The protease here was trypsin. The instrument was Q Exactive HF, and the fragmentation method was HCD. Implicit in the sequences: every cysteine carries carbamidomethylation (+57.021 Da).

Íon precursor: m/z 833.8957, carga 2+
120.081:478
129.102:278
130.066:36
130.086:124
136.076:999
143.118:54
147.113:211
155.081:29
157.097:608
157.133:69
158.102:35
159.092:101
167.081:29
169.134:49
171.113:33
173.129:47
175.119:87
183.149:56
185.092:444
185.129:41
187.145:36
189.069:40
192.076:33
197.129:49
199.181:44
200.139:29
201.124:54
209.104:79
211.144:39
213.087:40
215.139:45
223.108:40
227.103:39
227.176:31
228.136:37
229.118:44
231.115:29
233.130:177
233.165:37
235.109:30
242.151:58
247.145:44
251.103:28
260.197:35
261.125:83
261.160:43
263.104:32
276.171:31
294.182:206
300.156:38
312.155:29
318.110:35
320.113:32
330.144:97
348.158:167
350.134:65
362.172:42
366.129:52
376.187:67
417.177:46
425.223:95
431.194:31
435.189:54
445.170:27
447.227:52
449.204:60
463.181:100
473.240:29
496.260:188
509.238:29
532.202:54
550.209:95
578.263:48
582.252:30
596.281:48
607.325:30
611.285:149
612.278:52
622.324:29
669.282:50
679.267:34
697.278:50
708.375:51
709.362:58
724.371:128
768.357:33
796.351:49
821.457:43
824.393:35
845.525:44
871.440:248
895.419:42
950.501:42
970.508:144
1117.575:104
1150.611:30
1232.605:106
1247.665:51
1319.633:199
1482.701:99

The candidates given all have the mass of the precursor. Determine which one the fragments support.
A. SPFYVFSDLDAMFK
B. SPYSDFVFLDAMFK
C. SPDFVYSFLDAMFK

Option B. Matches (b and y ions) = 8 for A, 18 for B and 10 for C.

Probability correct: 99%
Explained peaks:
* 136.076 = imm Y
* 157.097 = a2
* 120.081 = imm F
* 185.092 = b2
* 129.102 = y1-18
* 871.440 = y7
* 147.113 = y1
* 294.182 = y2
* 1319.633 = y11
* 496.260 = y4
* 233.130 = int PY-28
* 348.158 = b3
* 611.285 = y5
* 970.508 = y8
* 724.371 = y6
* 130.086 = y1-17
* 1232.605 = y10
* 1117.575 = y9
* 463.181 = int PYSD
* 1482.701 = y12
* 330.144 = b3-18
* 425.223 = y3
* 550.209 = b5
* 261.125 = int PY
* 376.187 = int FLD
* 350.134 = int SDF
* 449.204 = int SDFV
* 435.189 = b4
* 201.124 = int LD-28
* 532.202 = b5-18
* 366.129 = int YSD
* 447.227 = int FLDA
* 697.278 = b6
* 796.351 = b7
* 417.177 = b4-18
* 229.118 = int LD
* 247.145 = int FV
* 261.160 = int FL
* 362.172 = int DFV
* 223.108 = int YS-28
* 300.156 = int LDA
* 233.165 = int FL-28
* 318.110 = int DAM
* 158.102 = a2 M+1
* 679.267 = b6-18
* 768.357 = a7
* 263.104 = int DF
* 431.194 = int LDAM
* 276.171 = y2-18
* 235.109 = int DF-28
* 167.081 = b2-18
* 509.238 = int DFVF
* 251.103 = int YS